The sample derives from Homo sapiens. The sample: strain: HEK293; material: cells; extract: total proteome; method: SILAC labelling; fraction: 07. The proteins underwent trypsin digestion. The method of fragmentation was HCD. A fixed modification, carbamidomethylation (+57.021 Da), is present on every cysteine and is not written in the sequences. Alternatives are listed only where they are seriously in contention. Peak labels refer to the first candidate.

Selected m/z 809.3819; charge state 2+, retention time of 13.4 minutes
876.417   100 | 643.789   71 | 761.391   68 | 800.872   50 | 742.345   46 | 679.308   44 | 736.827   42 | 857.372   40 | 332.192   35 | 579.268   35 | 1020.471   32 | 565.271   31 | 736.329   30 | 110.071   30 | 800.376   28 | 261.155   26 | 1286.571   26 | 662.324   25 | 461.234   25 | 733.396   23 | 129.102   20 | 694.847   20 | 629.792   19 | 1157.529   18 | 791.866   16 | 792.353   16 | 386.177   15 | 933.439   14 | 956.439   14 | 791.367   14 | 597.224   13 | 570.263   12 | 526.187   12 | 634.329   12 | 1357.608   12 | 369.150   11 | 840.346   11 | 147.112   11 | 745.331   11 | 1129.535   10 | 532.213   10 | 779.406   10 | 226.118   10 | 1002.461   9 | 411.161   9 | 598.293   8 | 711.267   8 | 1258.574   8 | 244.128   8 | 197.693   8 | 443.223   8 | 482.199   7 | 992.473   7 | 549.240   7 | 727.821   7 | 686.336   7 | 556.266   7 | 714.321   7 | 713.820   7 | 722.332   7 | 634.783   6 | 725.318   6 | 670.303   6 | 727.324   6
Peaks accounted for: 110.07 is immonium H; 129.10 is y1-H2O; 147.11 is y1; 244.13 is y2-NH3; 261.16 is y2; 332.19 is y3; 369.15 is b3-NH3; 386.18 is b3; 411.16 is internal GSHE; 443.22 is y4-H2O; 461.23 is y4; 532.21 is b4-NH3; 549.24 is b4; 570.26 is b10-H2O 2+; 579.27 is b10 2+; 598.29 is y5; 634.33 is a5; 634.78 is b11-H2O 2+; 643.79 is b11 2+; 662.32 is b5; 670.30 is b12-H2O 2+; 679.31 is b12 2+; 686.34 is y12-NH3 2+; 694.85 is y12 2+; 725.32 is y7-NH3; 727.32 is b13-H2O 2+; 727.82 is b13-NH3 2+; 733.40 is a6; 736.33 is b13 2+; 736.83 is b13 2+ 13C; 742.35 is y7; 761.39 is b6; 800.38 is precursor-H2O 2+; 800.87 is precursor-NH3 2+; 840.35 is y8-NH3; 857.37 is y8; 876.42 is b7; 933.44 is b8; 956.44 is y9; 992.47 is a9; 1002.46 is b9-H2O; 1020.47 is b9; 1129.54 is a10; 1157.53 is b10; 1258.57 is a11; 1286.57 is b11; 1357.61 is b12
Suggested sequence: NDRYIVN[+0.9840]GSHEANK (confidence 99%)
Formula: C67H104N22O25
Theoretical neutral mass: 1616.7543 Da
Precursor mass error: -3.1 ppm
Intensity explained: 84%
Cleavages seen: 12 of 13
Organism: Homo sapiens
Precursor neutral mass: 1616.749 Da